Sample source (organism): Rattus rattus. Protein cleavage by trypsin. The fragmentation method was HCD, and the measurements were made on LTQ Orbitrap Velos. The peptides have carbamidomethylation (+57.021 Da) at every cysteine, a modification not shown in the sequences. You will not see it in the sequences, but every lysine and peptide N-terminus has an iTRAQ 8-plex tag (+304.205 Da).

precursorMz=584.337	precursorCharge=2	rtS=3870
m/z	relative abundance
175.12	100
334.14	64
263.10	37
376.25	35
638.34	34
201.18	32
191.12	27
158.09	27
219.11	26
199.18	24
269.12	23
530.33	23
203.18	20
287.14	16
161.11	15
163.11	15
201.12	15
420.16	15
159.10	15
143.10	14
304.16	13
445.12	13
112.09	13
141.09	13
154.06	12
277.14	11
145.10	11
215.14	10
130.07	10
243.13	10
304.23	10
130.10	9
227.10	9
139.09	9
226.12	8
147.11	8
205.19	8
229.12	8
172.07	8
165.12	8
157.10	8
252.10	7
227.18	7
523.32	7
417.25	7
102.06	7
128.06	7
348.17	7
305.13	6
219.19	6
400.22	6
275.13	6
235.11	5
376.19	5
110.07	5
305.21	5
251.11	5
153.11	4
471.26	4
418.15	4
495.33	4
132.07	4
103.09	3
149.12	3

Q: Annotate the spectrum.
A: immonium E 102.06, immonium R-NH3 112.09, y1-NH3 158.09, y1 175.12, y2-NH3 287.14, y2 304.16, cleaved tag 305.21, int FDL 376.19, b1 376.25, y3-NH3 400.22, y3 417.25, a2 495.33, b2 523.32, y4 530.33, b3 638.34

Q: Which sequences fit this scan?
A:
* AFDLIER: very strong, 99%

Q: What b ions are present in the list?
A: b1, b2 and b3.